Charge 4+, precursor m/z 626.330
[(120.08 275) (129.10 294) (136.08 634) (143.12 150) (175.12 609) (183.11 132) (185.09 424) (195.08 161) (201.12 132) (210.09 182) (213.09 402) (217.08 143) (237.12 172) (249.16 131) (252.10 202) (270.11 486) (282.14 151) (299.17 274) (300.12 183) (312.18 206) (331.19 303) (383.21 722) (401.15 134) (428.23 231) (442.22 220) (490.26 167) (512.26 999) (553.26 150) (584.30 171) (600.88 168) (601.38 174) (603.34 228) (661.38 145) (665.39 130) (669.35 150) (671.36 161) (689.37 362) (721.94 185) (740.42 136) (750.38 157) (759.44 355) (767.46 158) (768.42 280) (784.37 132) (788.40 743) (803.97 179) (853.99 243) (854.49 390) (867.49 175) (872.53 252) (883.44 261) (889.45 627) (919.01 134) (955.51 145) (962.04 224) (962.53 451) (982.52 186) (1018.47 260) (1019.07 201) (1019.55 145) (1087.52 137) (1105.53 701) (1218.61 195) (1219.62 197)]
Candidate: (ac)-RTGFRQVVQGLLSETYLEAHR (confidence 0.90)
Formula: C110H176N34O33 | Theoretical neutral mass: 2501.3139 Da | Intensity explained: 33% | Protein: DNA replication licensing factor MCM7 (MCM7, P33993) | Residues: 282-302 | Organism: Homo sapiens | Observed mass: 2501.291 Da
Ions assigned: 175.12: y1, 312.18: y2, 383.21: y3, 512.26: y4, 889.45: y7, 1105.53: y9, 553.26: y9 2+, 1218.61: y10, 1087.52: y9-H2O, 750.38: y13-NH3 2+, 299.17: internal QGL, 120.08: F immonium, 136.08: Y immonium

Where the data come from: The sample under study is from Homo sapiens. Ions fragmented via HCD.